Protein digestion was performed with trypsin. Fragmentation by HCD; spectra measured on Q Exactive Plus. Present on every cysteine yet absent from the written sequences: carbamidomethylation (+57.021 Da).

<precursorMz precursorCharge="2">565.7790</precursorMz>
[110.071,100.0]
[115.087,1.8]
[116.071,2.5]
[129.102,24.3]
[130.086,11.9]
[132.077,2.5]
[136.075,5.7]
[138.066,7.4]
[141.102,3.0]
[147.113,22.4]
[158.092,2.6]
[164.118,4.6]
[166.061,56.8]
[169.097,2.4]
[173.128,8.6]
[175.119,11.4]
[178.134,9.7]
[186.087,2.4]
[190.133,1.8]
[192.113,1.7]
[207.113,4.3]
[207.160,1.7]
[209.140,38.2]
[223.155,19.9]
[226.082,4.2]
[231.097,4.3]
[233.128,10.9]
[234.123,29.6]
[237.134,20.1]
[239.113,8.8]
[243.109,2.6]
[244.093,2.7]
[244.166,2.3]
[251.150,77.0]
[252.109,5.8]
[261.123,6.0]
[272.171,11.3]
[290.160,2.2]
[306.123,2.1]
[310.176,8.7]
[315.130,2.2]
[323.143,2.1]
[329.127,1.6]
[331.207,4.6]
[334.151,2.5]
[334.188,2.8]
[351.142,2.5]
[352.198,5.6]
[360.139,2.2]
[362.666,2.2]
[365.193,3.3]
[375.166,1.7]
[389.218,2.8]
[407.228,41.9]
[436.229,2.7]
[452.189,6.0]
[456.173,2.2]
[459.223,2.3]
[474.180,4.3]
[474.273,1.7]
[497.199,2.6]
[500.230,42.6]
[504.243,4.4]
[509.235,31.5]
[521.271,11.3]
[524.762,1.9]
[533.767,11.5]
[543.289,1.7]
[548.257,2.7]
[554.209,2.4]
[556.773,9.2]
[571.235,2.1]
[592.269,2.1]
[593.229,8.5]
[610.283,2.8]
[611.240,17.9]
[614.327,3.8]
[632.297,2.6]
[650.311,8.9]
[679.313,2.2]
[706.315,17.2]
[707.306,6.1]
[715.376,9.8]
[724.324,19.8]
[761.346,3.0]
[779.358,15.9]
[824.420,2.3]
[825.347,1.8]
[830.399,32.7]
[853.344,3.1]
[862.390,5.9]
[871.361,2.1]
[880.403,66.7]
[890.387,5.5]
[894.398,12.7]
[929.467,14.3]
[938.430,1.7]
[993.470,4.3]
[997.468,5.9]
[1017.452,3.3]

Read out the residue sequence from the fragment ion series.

Neutral mass 1129.543 Da (precursor m/z 565.7790, 2+).

For the y series, read from the C-terminus and start from water plus a proton (19.018):
y1 147.113: +128.095 = K
y2 310.176: +163.063 = Y
y3 407.228: +97.052 = P
y4 521.271: +114.043 = N
y5 650.311: +129.040 = E
y6 779.358: +129.047 = E
y7 880.403: +101.045 = T
y8 1017.452: +137.049 = H
MH+ - last y ion: 113.10 = L/I

b series, reading in from the N-terminus, initial value a proton (1.007):
b2 251.150: +250.143 = a gap (could be H + L/I, in either order)
b3 352.198: +101.048 = T
b5 610.283: +258.085 = a mass that would fit E + E
b6 724.324: +114.041 = N
Beyond the last b ion, up to the whole peptide (MH+, less water): 388.22 = an unread stretch

The peptide comes out as IHTEENPYK, calculated mass 1129.540 Da. The steps do not tell L from I, so the letters chosen there are not shown by the ladders.

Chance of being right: 99%
Matched peaks: immonium H (110.071), y1-18 (129.102), y1-17 (130.086), immonium Y (136.075), y1 (147.113), a2 (223.155), int. EN-18 (226.082), int. TE (231.097), int. PY-28 (233.128), int. HT (239.113), int. EN (244.093), b2 (251.150), int. PY (261.123), y2 (310.176), b3-18 (334.188), b3 (352.198), int. TEE (360.139), b6^2 (362.666), int. NPY (375.166), y3-18 (389.218), y3 (407.228), int. TEEN (474.180), int. HTEE (497.199), y8-18^2 (500.230), y4-17 (504.243), y8^2 (509.235), y4 (521.271), parent-18^2 (556.773), b5-18 (592.269), b5 (610.283), y5-18 (632.297), y5 (650.311), b6-18 (706.315), b6 (724.324), y6-18 (761.346), y6 (779.358), y7-18 (862.390), y7 (880.403), y8 (1017.452)